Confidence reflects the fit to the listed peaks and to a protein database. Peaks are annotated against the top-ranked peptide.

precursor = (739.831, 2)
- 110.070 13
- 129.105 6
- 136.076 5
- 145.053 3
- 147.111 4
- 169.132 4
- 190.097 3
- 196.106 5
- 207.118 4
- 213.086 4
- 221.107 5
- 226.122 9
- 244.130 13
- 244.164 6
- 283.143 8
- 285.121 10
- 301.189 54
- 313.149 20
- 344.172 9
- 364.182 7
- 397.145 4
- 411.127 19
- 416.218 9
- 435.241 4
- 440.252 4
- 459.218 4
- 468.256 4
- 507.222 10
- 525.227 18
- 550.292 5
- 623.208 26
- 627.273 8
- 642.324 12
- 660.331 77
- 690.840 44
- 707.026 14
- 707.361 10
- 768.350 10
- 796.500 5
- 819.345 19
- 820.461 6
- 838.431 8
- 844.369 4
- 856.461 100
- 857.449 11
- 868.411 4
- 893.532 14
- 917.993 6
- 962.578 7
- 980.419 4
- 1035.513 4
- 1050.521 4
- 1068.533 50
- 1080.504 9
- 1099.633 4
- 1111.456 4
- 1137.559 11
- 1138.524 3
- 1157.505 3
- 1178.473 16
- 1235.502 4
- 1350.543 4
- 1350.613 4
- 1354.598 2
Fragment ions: 147.111: y1; 244.164: y2; 301.189: y3; 416.218: y4; 660.331: y6; 856.461: y8; 1068.533: y10; 1350.543: y12; 244.130: b2; 411.127: b3; 623.208: b5; 819.345: b7; 1178.473: b10; 1235.502: b11; 642.324: y6-H2O; 838.431: y8-H2O; 1050.521: y10-H2O; 1137.559: y11-H3PO4; 226.122: b2-H2O; 313.149: b3-H3PO4; 525.227: b5-H3PO4; 1080.504: b10-H3PO4; 690.840: precursor-H3PO4++; 213.086: PD internal
ID: KDS(ph)PDPVPFDGPK
Posterior probability: 0.99
Chemical formula: C63H96N15O24P | Calculated mass: 1477.6490 Da | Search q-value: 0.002 | Precursor neutral mass: 1477.647 Da | Stretches of unproven order: P4-D5, P6-V7, P8-F9

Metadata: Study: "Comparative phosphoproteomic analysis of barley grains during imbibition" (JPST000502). Cleavage enzyme: trypsin. The peptides were measured on TripleTOF 5600.